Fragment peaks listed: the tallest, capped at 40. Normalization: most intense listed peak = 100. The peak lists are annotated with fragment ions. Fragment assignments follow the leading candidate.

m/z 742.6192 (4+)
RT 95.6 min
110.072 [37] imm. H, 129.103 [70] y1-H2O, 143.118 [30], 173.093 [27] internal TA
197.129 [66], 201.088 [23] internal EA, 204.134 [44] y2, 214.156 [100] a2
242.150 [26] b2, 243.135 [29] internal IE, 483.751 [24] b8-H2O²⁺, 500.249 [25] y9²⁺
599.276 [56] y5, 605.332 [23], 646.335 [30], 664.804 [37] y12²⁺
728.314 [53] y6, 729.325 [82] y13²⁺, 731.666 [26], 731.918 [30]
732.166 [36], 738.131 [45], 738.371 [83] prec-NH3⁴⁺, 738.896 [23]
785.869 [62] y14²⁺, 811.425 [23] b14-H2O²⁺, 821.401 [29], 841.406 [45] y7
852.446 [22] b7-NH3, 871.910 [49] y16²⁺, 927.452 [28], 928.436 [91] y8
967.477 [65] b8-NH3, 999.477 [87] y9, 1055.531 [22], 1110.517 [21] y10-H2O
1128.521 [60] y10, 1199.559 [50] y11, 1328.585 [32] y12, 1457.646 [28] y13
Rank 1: QIEQEKIDLQTALEEAEASLEHEEGK
Certainty: 99%
Modified residues: none; Chemical formula: C125H203N33O50; Share of listed intensity explained: 78%; Bonds covered: 13 of 25; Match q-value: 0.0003; Observed mass: 2966.448 Da

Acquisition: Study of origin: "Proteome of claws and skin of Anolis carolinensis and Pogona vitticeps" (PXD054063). Species listed for the study: Anolis carolinensis and Pogona vitticeps. Tissue lysed in urea/thiourea/CHAPSO/DTT at 70 °C, homogenized, reduced, alkylated, SP3 bead cleanup, trypsin/LysC digestion, SPE; nano-LC Ultimate 3000 with Orbitrap Exploris 480 and FAIMS. Sample details: material: back skin. Proteins were subjected to digestion with trypsin. MS instrument: Orbitrap Exploris 480 | fragmentation: HCD.